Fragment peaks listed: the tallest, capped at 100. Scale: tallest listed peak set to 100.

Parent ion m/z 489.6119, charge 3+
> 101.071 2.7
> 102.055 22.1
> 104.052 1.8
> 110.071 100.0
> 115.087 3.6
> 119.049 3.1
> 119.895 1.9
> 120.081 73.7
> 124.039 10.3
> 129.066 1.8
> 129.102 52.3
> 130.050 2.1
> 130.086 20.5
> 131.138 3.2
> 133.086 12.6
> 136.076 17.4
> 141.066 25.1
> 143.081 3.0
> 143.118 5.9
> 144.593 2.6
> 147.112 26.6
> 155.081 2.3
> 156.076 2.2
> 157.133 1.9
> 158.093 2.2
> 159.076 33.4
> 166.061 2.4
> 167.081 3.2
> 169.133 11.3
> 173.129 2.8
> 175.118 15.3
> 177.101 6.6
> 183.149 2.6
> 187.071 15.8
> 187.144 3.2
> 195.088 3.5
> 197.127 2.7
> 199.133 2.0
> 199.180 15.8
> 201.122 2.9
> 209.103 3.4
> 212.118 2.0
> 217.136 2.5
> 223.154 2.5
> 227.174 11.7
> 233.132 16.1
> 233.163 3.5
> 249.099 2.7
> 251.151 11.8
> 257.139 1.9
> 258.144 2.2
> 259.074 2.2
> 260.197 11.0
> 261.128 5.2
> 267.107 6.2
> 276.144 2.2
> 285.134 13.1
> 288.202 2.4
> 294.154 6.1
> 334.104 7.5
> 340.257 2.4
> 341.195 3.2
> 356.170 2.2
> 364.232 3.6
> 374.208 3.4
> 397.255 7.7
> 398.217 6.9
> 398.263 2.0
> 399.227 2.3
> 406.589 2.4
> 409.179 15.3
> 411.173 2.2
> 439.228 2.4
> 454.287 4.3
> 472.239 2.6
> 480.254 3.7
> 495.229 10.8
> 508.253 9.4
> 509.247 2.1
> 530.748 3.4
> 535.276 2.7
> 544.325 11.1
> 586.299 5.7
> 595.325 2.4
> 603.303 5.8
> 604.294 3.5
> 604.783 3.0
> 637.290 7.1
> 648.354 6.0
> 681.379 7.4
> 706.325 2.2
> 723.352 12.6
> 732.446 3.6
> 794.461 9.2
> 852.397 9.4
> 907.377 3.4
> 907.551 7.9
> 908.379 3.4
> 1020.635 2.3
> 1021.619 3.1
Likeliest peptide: GEM[Oxidation]IILLHFHLK (almost certain)
Theoretical neutral mass: 1465.8115 Da; Precursor mass error: +1.6 ppm; Intensity explained: 61%; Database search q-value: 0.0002; Protein: FACT complex subunit spt16 (dre4, Q8IRG6); Organism: Drosophila melanogaster; Neutral mass: 1465.814 Da
Interpreted peaks:
- 102.055: imm. E
- 104.052: imm. M
- 110.071: imm. H
- 120.081: imm. F
- 129.102: y1-H2O
- 130.086: y1-NH3
- 147.112: y1
- 159.076: a2
- 187.071: b2
- 199.133: y3 2+
- 199.180: int II-CO
- 223.154: int LH-CO
- 227.174: int II
- 233.132: int M[Oxidation]I-CO
- 251.151: int LH
- 257.139: int HF-CO
- 260.197: y2
- 261.128: int M[Oxidation]I
- 285.134: int HF
- 334.104: b3
- 340.257: int IIL
- 341.195: y5 2+
- 364.232: int LLH
- 374.208: int M[Oxidation]II
- 397.255: y3
- 398.217: int LHF
- 535.276: int LHFH
- 544.325: y4
- 681.379: y5
- 794.461: y6
- 907.551: y7
- 1020.635: y8

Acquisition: The sample under study is from Drosophila melanogaster. The proteins were cleaved with trypsin. Acquisition details: instrument Q Exactive, fragmentation HCD.